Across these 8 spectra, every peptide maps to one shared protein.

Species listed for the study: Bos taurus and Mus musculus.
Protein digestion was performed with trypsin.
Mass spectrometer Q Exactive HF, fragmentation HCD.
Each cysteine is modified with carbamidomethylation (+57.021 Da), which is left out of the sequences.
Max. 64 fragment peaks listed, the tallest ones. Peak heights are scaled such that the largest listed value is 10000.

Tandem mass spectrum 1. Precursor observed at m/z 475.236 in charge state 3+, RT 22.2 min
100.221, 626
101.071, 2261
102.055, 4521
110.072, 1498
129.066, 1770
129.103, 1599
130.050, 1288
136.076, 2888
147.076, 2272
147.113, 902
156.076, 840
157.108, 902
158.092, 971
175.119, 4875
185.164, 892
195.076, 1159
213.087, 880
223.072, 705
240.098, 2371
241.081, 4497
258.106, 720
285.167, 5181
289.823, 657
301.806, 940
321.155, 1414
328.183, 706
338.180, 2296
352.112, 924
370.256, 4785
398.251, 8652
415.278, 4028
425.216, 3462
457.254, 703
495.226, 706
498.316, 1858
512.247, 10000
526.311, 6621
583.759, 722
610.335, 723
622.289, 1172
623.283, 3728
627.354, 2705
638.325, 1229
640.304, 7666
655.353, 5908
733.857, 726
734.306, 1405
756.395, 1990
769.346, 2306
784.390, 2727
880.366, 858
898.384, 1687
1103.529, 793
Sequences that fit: {"RQLQEEQSSYR": "confident"}
Labelled peaks: y4 512.25 | b3 398.25 | y5 640.30 | b4 526.31 | b5 655.35 | b2 285.17 | y1 175.12 | a3 370.26 | E immonium 102.06 | y5-NH3 623.28 | y3 425.22 | Y immonium 136.08 | b6 784.39 | a5 627.35 | internal-QE-H2O 240.10 | y6 769.35 | y2 338.18 | Q immonium 101.07 | a6 756.40 | a4 498.32 | y7 898.38 | y2-NH3 321.16 | b5-NH3 638.33 | y5-H2O 622.29 | y1-NH3 158.09 | y1-H2O 157.11 | y7-H2O 880.37 | internal-QE 258.11 | y4-NH3 495.23 | b5(2+) 328.18

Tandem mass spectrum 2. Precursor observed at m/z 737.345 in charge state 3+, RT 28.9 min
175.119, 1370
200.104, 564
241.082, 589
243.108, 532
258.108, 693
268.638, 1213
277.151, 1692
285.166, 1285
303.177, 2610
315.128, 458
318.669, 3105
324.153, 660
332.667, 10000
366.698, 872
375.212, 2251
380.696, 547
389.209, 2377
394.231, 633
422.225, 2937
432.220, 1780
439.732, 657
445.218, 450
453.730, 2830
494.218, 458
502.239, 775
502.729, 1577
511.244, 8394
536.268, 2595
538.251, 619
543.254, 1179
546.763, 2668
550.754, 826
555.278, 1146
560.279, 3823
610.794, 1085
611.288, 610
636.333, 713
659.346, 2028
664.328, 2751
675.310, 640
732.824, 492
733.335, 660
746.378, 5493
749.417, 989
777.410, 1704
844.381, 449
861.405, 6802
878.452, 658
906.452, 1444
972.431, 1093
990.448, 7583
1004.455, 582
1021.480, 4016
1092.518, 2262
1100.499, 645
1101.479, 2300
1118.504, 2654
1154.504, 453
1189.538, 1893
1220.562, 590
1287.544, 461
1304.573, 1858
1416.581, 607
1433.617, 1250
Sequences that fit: {"RQHNQLEDAQEDSVQEGAR": "confident"}
Labelled peaks: b5(2+) 332.67 | b8(2+) 511.24 | y9 990.45 | y8 861.41 | y7 746.38 | b8 1021.48 | y5 560.28 | b3 422.23 | b7(2+) 453.73 | b5 664.33 | b9(2+) 546.76 | y10 1118.50 | y3 303.18 | b4 536.27 | b6(2+) 389.21 | y10-NH3 1101.48 | b9 1092.52 | y6 659.35 | y11 1189.54 | y12 1304.57 | y4 432.22 | b6 777.41 | b8-NH3(2+) 502.73 | b7 906.45 | y1 175.12 | b2 285.17 | y13 1433.62 | b4(2+) 268.64 | y5-NH3 543.25 | y9-H2O 972.43 | b10(2+) 610.79 | a6 749.42 | y10-H2O(2+) 550.75 | b8-H2O(2+) 502.24 | a5 636.33 | internal-QE 258.11 | b5-NH3(2+) 324.15 | a7 878.45 | y10-H2O 1100.50 | b11(2+) 675.31 | a3 394.23 | b9-NH3(2+) 538.25 | y13-NH3 1416.58 | b8-NH3 1004.46 | internal-AQ 200.10 | b6-NH3(2+) 380.70 | internal-NQ 243.11 | b12(2+) 732.82 | y12-NH3 1287.54 | internal-DAQ 315.13 | b7-NH3(2+) 445.22 | y8-NH3 844.38

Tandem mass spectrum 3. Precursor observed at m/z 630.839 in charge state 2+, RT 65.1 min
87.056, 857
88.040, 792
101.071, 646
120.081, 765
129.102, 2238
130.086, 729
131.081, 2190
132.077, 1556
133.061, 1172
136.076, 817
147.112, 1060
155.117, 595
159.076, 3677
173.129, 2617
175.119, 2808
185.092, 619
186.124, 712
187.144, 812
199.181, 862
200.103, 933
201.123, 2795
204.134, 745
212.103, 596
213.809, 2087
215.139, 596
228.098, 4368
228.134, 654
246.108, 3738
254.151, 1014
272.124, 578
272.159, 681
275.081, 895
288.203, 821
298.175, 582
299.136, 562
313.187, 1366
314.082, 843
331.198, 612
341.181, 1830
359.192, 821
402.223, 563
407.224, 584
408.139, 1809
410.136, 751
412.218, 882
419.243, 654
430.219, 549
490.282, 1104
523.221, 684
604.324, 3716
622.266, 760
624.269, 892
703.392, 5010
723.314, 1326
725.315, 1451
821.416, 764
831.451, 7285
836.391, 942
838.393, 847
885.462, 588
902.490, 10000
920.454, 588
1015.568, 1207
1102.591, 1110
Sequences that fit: {"SASLAQVNAMLR": "confident"}
Labelled peaks: y8 902.49 | y7 831.45 | y6 703.39 | b3-H2O 228.10 | b3 246.11 | y5 604.32 | b2 159.08 | y1 175.12 | internal-SL 201.12 | internal-SL-CO 173.13 | a2 131.08 | b4-H2O 341.18 | internal-LAQ 313.19 | y9 1015.57 | y4 490.28 | internal-ASL-H2O 254.15 | internal-AQ 200.10 | b5-H2O 412.22 | N immonium 87.06 | y2 288.20 | b4 359.19 | internal-ASL 272.16 | internal-QV 228.13 | y3 419.24 | Q immonium 101.07 | a4 331.20 | y8-NH3 885.46

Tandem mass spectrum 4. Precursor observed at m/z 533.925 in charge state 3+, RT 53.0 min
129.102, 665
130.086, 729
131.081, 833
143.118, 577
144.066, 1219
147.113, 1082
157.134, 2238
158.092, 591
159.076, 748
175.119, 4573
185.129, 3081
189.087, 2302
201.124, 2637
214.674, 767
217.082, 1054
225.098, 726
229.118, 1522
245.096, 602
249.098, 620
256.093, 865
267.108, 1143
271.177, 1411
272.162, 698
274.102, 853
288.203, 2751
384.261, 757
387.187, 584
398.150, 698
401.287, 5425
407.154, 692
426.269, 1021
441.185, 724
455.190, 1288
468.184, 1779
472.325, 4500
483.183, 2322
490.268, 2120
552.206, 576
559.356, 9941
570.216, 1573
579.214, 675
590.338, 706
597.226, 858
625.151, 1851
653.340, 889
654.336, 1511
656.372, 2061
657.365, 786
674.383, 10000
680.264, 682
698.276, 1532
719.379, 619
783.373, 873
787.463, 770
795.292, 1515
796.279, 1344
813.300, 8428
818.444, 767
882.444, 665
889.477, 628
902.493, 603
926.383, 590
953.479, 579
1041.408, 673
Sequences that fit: {"DTEHSQDLDSALLR": "confident"}
Labelled peaks: y6 674.38 | y5 559.36 | b7 813.30 | y3 401.29 | y1 175.12 | y4 472.33 | internal-AL 185.13 | y2 288.20 | internal-DL-CO 201.12 | b4 483.18 | a2 189.09 | internal-AL-CO 157.13 | y6-H2O 656.37 | internal-HSQD 468.18 | b5 570.22 | b6 698.28 | internal-DL 229.12 | b7-H2O 795.29 | y2-NH3 271.18 | b7-NH3 796.28 | a4 455.19 | internal-EH 267.11 | b2 217.08 | internal-DSA-H2O 256.09 | internal-DSA 274.10 | internal-SA-CO 131.08 | y7 787.46 | y3-NH3 384.26 | internal-SA 159.08 | internal-HS 225.10 | internal-SAL 272.16 | b7-H2O(2+) 398.15 | b7(2+) 407.15 | b6-H2O 680.26 | b9 1041.41 | internal-EH-H2O 249.10 | y8 902.49 | y1-NH3 158.09 | b8 926.38 | internal-LDSA 387.19 | b5-H2O 552.21

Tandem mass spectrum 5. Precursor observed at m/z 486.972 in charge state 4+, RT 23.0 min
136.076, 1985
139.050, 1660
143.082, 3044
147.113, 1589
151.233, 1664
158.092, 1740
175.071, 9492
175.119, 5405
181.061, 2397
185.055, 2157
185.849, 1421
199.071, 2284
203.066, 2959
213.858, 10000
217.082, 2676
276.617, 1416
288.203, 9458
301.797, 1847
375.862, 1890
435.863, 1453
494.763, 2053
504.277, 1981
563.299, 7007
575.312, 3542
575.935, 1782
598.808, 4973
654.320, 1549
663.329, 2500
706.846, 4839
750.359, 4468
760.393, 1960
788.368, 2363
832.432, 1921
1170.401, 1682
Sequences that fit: {"DSQDSSEAHRQEASELR": "confident"}
Labelled peaks: a2 175.07 | y2 288.20 | y9(2+) 563.30 | y1 175.12 | y10(2+) 598.81 | y12(2+) 706.85 | y13(2+) 750.36 | y5 575.31 | b2 203.07 | internal-SE 217.08 | y11(2+) 663.33 | internal-SE-H2O 199.07 | b2-H2O 185.06 | y8(2+) 494.76 | y4 504.28 | y9(3+) 375.86 | y1-NH3 158.09 | y11-H2O(2+) 654.32

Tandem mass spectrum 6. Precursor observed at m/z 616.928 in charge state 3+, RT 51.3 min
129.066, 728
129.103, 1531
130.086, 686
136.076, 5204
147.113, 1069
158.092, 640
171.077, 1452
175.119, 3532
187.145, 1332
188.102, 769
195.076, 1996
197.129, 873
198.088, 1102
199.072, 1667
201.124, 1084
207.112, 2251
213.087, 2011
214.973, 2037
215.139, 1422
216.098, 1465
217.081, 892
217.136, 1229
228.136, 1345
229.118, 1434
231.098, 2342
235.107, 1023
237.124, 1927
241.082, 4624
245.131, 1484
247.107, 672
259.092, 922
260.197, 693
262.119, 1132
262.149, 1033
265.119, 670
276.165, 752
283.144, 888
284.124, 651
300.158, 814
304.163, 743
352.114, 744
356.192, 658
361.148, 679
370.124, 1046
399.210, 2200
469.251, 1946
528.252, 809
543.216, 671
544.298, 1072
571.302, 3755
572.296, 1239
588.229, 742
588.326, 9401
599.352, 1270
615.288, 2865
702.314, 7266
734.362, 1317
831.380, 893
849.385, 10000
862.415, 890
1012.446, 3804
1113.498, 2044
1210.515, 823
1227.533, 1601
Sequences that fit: {"EEESFNTYFSSEHSR": "confident"}
Labelled peaks: y7 849.39 | y6 702.31 | Y immonium 136.08 | b2-H2O 241.08 | y8 1012.45 | y1 175.12 | y5 615.29 | a2 231.10 | internal-SF-CO 207.11 | y3 399.21 | y9 1113.50 | internal-TY-CO 237.12 | internal-ES-H2O 199.07 | y10 1227.53 | internal-NT 216.10 | internal-FN 262.12 | internal-NT-H2O 198.09 | b3-H2O 370.12 | y2 262.15 | internal-SF 235.11 | b2 259.09 | y7-H2O 831.38 | internal-ES 217.08 | y10-NH3 1210.52 | y4 528.25 | internal-NT-CO 188.10 | internal-TY-H2O 247.11 | internal-TY 265.12 | y1-NH3 158.09

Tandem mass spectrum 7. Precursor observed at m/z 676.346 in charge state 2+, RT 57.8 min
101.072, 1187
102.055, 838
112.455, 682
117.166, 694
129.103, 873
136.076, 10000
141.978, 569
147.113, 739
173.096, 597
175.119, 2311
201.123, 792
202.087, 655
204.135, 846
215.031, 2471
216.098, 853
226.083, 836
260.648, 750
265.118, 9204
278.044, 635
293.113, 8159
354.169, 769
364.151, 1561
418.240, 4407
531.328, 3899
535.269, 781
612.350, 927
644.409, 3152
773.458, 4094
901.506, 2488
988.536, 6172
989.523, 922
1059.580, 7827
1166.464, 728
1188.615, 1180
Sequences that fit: {"YEASQELLGSVR": "confident"}
Labelled peaks: Y immonium 136.08 | a2 265.12 | b2 293.11 | y10 1059.58 | y9 988.54 | y4 418.24 | y7 773.46 | y5 531.33 | y6 644.41 | y8 901.51 | y1 175.12 | b3 364.15 | Q immonium 101.07 | y11 1188.62 | internal-SQ 216.10 | E immonium 102.06

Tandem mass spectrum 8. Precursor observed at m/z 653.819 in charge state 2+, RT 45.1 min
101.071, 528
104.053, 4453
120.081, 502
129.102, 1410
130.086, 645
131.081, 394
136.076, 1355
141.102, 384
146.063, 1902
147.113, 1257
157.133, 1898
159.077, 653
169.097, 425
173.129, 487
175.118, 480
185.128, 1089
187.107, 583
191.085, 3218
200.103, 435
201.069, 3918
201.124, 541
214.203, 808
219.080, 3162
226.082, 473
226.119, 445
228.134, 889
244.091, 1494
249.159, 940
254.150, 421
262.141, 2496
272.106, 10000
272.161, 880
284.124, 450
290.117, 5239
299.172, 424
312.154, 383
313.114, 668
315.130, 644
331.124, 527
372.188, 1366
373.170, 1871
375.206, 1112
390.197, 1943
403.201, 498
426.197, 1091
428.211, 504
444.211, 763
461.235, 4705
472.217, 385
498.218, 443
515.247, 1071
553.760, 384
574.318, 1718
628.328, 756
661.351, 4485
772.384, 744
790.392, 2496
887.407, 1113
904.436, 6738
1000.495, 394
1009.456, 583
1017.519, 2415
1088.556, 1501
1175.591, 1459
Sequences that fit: {"MSALNESLAQDK": "confident"}
Labelled peaks: b3-H2O 272.11 | y8 904.44 | b3 290.12 | y4 461.24 | y6 661.35 | M immonium 104.05 | b2-H2O 201.07 | a2 191.09 | b2 219.08 | y2 262.14 | y7 790.39 | y9 1017.52 | y3 390.20 | internal-AL-CO 157.13 | y3-NH3 373.17 | y5 574.32 | y10 1088.56 | internal-NE 244.09 | y11 1175.59 | y1-H2O 129.10 | y3-H2O 372.19 | y1 147.11 | y8-NH3 887.41 | a4 375.21 | internal-AL 185.13 | internal-LN 228.13 | internal-SAL 272.16 | y4-NH3 444.21 | y7-H2O 772.38 | internal-NES-H2O 313.11 | internal-SA 159.08 | y1-NH3 130.09 | internal-AQD 315.13 | internal-SL 201.12 | Q immonium 101.07 | internal-NES 331.12 | internal-ALNE 428.21 | b4 403.20 | internal-SL-CO 173.13 | internal-NE-H2O 226.08 | internal-AQ 200.10 | internal-ALN 299.17 | internal-SAL-H2O 254.15 | internal-SA-CO 131.08 | y9-NH3 1000.50

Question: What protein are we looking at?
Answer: Rootletin (Crocc, Q8CJ40, Mus musculus).